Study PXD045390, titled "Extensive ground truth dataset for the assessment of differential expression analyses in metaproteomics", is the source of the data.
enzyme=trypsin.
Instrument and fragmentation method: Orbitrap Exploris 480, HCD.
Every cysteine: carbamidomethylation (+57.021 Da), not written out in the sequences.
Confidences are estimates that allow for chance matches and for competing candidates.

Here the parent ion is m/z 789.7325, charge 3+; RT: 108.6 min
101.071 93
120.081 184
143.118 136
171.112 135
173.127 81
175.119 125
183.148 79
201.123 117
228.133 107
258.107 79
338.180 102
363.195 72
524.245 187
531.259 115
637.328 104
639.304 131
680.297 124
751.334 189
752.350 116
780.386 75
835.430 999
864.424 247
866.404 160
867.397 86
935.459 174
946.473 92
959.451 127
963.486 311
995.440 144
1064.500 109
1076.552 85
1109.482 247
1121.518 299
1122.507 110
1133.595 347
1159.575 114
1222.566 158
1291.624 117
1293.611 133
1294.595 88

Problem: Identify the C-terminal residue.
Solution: R (arginine).

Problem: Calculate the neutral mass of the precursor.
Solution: 2366.176 Da, obtained as 3 × (m/z − 1.00728).

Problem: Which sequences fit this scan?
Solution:
1) ENHEAVALAEGIGLQPVFESTR, probability 99%

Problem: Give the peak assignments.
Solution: 101.071 (Q immonium) | 120.081 (F immonium) | 143.118 (int. AV-CO) | 171.112 (int. AV) | 175.119 (y1) | 228.133 (int. GIG) | 258.107 (int. AEG) | 363.195 (y3) | 524.245 (b10-NH3++) | 639.304 (y5) | 680.297 (b6) | 751.334 (b7) | 835.430 (y7) | 864.424 (b8) | 935.459 (b9) | 946.473 (y8-NH3) | 963.486 (y8) | 1064.500 (b10) | 1121.518 (b11) | 1133.595 (y10) | 1291.624 (b13)
Probably co-isolated: VTCGISINNLALNENDIGEYR, 3+, precursor 789.06. Ions: 201.123 (b2) | 338.180 (y2) | 531.259 (b5) | 637.328 (y5) | 995.440 (y8) | 1109.482 (y9) | 1222.566 (y10) | 1293.611 (y11)